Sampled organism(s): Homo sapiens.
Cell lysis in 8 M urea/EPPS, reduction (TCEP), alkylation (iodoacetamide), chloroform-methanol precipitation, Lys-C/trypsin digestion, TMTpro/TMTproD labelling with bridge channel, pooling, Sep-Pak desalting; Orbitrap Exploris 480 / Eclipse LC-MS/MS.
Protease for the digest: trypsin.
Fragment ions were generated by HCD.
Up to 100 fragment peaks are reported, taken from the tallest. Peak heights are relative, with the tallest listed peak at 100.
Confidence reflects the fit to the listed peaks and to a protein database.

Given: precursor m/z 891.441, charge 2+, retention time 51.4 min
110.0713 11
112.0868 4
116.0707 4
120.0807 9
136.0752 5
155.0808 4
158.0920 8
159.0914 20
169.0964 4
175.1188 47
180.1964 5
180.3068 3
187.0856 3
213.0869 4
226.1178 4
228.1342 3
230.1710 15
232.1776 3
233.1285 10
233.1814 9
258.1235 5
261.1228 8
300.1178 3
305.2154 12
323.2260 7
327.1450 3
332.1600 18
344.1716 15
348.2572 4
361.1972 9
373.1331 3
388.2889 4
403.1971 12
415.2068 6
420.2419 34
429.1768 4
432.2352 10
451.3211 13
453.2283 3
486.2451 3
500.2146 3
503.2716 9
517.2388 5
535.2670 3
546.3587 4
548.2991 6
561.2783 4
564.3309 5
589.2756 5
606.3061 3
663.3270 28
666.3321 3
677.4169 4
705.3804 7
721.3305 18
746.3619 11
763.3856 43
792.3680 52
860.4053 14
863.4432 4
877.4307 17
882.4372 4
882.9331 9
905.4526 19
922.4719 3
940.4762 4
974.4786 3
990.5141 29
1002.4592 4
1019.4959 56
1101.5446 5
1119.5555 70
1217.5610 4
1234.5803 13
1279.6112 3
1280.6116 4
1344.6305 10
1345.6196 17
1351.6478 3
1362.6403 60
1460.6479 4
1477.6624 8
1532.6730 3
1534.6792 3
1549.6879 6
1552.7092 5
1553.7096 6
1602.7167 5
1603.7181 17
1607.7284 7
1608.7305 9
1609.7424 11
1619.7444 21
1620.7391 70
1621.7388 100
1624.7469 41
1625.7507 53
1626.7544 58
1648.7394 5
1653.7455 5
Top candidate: (+304.21)-DQDELNPYAAWR - 99%
Elemental formula: C73[13C]7H117N19[15N]2O25
Calculated mass: 1780.8705 Da
Intensity explained: 54%
Backbone bonds with an ion: 11 of 11
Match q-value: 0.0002
Protein match: Mitochondrial import inner membrane translocase subunit TIM44 (TIMM44, O43615)
Taxon: Homo sapiens
Stretches of unproven order: none
Peaks accounted for: {"112.0868": "imm(R-NH3)", "136.0752": "imm(Y)", "158.0920": "y1-NH3", "159.0914": "imm(W)", "175.1188": "y1", "228.1342": "internal LN", "233.1285": "internal PY-CO", "258.1235": "internal AW", "261.1228": "internal PY", "305.2154": "cleaved tag", "332.1600": "internal PYA", "344.1716": "y2-NH3", "361.1972": "y2", "373.1331": "internal QDE", "403.1971": "internal PYAA", "415.2068": "y3-NH3", "420.2419": "b1", "432.2352": "y3", "486.2451": "y4-NH3", "503.2716": "y4", "548.2991": "b2", "589.2756": "internal PYAAW", "663.3270": "b3", "666.3321": "y5", "746.3619": "y6-NH3", "763.3856": "y6", "792.3680": "b4", "860.4053": "y7-NH3", "877.4307": "y7", "882.4372": "precursor-H2O(2+)", "882.9331": "precursor-NH3(2+)", "905.4526": "b5", "990.5141": "y8", "1002.4592": "b6-NH3", "1019.4959": "b6", "1101.5446": "y9-H2O", "1119.5555": "y9", "1217.5610": "y10-NH3", "1234.5803": "y10", "1279.6112": "b8", "1280.6116": "b8 isotope", "1344.6305": "y11-H2O", "1345.6196": "y11-NH3", "1362.6403": "y11"}